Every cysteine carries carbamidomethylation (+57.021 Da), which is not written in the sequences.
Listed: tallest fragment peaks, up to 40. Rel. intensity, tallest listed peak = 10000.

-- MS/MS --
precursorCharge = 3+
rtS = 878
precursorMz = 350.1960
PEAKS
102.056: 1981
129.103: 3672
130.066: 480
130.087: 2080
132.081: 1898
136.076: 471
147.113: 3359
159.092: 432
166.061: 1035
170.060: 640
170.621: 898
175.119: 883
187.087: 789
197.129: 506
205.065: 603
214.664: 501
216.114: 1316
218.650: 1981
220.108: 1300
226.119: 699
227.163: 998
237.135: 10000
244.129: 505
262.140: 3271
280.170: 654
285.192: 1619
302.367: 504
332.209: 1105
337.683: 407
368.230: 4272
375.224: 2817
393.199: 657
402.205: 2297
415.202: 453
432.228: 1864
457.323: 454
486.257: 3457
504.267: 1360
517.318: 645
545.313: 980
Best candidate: KVGM[Oxidation]IELDK
Estimated confidence: 99%
Other contenders: nothing close
Mods: oxidation on M4
Molecular formula: C45H81N11O15S
Calculated monoisotopic mass: 1047.5634 Da
Error: +2.6 ppm
Intensity explained: 55%
Bonds covered: 6 of 8
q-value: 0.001
Source protein: ATP-dependent zinc metalloprotease FtsH (ftsH, A0AAN5T7W4)
Residues: 383-391
Species: Legionella pneumophila
Order taken from the database: K1-G3
Fragment ions: 102.056 is immonium E | 129.103 is y1-H2O | 130.087 is y1-NH3 | 147.113 is y1 | 244.129 is y2-H2O | 262.140 is y2 | 285.192 is b3 | 337.683 is b6^2 | 368.230 is b4-CH4SO | 375.224 is y3 | 402.205 is y7-H2O^2 | 415.202 is b4-NH3 | 432.228 is b4 | 486.257 is y4-H2O | 504.267 is y4 | 517.318 is a5 | 545.313 is b5

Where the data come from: Sampled organism(s): Legionella pneumophila. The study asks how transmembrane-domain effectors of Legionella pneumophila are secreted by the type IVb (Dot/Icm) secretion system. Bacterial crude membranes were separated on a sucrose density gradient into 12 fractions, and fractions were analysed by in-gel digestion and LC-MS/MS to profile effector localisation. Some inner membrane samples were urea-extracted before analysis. The enzyme used for digestion was trypsin. Instrument used: Q Exactive. Fragmentation used: HCD.